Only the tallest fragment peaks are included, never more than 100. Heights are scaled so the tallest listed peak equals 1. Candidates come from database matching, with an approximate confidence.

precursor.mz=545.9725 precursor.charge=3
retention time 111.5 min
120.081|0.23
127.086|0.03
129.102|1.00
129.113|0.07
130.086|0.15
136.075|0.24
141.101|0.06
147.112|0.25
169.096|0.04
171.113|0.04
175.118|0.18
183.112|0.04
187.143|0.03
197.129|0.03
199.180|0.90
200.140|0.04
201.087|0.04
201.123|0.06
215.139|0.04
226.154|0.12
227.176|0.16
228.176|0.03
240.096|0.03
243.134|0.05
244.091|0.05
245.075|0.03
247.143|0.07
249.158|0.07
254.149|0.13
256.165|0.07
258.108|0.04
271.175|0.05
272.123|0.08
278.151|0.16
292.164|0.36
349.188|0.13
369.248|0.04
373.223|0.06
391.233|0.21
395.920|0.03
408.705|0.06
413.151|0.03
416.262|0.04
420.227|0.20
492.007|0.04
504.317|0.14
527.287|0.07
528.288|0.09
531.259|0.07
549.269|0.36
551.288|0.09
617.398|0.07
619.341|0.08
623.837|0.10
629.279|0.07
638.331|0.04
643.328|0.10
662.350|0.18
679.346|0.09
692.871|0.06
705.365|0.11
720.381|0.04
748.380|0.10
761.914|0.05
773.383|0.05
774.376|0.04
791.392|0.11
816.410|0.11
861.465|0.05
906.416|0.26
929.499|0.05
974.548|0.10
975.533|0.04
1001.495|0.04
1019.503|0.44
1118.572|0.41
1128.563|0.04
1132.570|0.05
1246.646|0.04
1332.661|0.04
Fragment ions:
- y1 +K, 147.112
- y2 +M, 278.151
- y3 +A, 349.188
- y4 +A, 420.227
- y5 +E, 549.269
- y6 +I, 662.350
- y7 +E, 791.392
- y8 +D, 906.416
- y9 +I, 1019.503
- y10 +V, 1118.572
- y11 +K, 1246.646
- y11(2+), 623.837
- y12(2+) +Y, 705.365
- y13(2+) +I, 761.914
- b2 +II, 227.176
- b5 +YKV, 617.398
- b8 +IDE, 974.548
- y1-18, 129.102
- y1-17, 130.086
- y5-18, 531.259
- y7-18, 773.383
- y7-17, 774.376
- y9-18, 1001.495
- a2, 199.180
- internal-EA, 201.087
- internal-EI-28, 215.139
- internal-EI, 243.134
- internal-DE, 245.075
- internal-EAA, 272.123
- internal-YK, 292.164
- internal-YKV, 391.233
- internal-IYKV, 504.317
- immonium Y, 136.075
Interpretation: IIYKVIDEIEAAMK, 99%
Formula: C75H126N16O22S; Calculated mass: 1634.8953 Da; Intensity explained: 69%; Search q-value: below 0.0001; Source protein: Translation initiation factor IF-2 (infB, A0ABM5LWF1); Position in protein: 602-615; Organism: Bacillus atrophaeus; Precursor neutral mass: 1634.896 Da; Order taken from the database: none

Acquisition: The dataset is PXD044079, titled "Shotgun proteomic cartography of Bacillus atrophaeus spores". Sampled organism(s): Bacillus atrophaeus ATCC 9372. Conditions of this sample: strain: ATCC 9372; material: spores; extract: SDS-PAGE single band, trypsin digest. The proteins underwent trypsin digestion. MS/MS acquired on Q Exactive HF.